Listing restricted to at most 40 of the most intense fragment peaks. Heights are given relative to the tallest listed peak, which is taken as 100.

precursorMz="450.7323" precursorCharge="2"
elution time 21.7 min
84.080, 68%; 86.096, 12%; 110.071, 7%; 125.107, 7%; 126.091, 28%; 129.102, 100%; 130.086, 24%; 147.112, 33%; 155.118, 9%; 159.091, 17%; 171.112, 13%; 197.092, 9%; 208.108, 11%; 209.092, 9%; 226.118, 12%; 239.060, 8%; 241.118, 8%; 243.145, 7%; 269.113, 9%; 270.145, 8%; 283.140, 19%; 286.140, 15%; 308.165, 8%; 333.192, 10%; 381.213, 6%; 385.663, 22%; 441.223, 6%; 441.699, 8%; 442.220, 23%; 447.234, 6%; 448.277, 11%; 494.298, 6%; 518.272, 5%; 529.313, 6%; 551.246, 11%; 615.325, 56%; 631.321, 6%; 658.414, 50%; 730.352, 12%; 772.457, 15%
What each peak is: imm(K-NH3) 84.08, y1-H2O 129.10, y1-NH3 130.09, y1 147.11, imm(W) 159.09, b1 171.11, b2-NH3 269.11, int PAN 283.14, b2 286.14, y5 2+ 308.17, y2 333.19, parent-NH3 2+ 442.22, y3 447.23, y4 518.27, b5-NH3 551.25, y5 615.33, y6 730.35
Possible peptides:
  (+42.01)-KDPANWK (fairly confident, 90%)
Modifications: acetylation on the N-terminus
Monoisotopic mass: 899.4501 Da
Mass error: -0.1 ppm
Explained intensity: 61%
Bonds covered: 6 of 6
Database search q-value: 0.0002

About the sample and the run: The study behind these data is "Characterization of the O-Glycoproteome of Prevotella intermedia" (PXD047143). Derived from Prevotella intermedia ATCC 25611 = DSM 20706. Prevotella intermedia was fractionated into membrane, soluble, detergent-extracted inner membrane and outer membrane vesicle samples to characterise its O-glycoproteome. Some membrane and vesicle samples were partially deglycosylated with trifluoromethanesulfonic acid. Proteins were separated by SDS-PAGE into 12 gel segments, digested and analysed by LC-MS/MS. Sample conditions: strain: ATCC 25611. Cleaved with trypsin. Note that the data were acquired on Orbitrap Fusion Lumos with HCD fragmentation.